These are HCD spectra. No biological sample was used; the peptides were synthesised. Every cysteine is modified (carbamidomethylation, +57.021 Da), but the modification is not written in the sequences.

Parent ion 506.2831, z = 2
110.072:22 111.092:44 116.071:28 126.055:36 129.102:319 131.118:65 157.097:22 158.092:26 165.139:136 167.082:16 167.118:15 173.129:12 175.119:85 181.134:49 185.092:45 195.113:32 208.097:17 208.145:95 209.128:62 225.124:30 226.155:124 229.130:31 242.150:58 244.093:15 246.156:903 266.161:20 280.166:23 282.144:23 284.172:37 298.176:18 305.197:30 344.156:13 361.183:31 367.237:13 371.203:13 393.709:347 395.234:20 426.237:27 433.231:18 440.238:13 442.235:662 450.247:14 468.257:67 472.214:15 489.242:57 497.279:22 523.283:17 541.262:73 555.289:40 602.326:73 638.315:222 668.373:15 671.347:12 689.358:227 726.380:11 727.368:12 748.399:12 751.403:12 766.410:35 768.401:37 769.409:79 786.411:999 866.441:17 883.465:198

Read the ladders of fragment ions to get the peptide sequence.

The 2+ precursor at m/z 506.2831 corresponds to a neutral mass of 1010.552 Da.

y series, read from the C-terminus, starting from water plus a proton (19.018):
y1 175.119: +156.101 = R
y2 246.156: +71.037 = A
y3 361.183: +115.027 = D
y4 489.242: +128.059 = Q
y5 602.326: +113.084 = L/I
y6 689.358: +87.032 = S
y7 786.411: +97.053 = P
y8 883.465: +97.054 = P
Last y ion to whole peptide (MH+): 128.09 = K

From a start of one proton (1.007), the b ions read from the N-terminal end:
b2 226.155: +225.148 = tentatively K + P, order unknown
b 766.410: +540.255 = residues left unassigned
MH+ minus water minus the last b ion: 227.14 = tentatively A + R, or L/I + N, or Q + V, order unknown

The peptide KPPSLQDAR is the match, with a theoretical mass of 1010.551 Da. These steps cannot tell L from I.

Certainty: 99%
Assignments: y1 at 175.119, y2 at 246.156, y3 at 361.183, y4 at 489.242, y5 at 602.326, y6 at 689.358, y7 at 786.411, y7++ at 393.709, y8 at 883.465, y8++ at 442.235, b2 at 226.155, b7 at 766.410, y1-NH3 at 158.092, y2-NH3 at 229.130, y3-NH3 at 344.156, y4-NH3 at 472.214, y6-H2O at 671.347, y7-H2O at 768.401, y8-NH3 at 866.441, y8-H2O++ at 433.231, b2-H2O at 208.145, b2-NH3 at 209.128, b3-H2O at 305.197, b7-H2O at 748.399, parent-H2O++ at 497.279, int(PS-CO) at 157.097, int(PS-H2O) at 167.082, int(PP-CO) at 167.118, int(PS) at 185.092, int(PP) at 195.113, int(LQ) at 242.150, int(QD) at 244.093, int(PSL-H2O) at 280.166, int(PPS) at 282.144, int(PSL) at 298.176, int(PSLQ) at 426.237, int(PSLQD) at 541.262, int(PPSLQD) at 638.315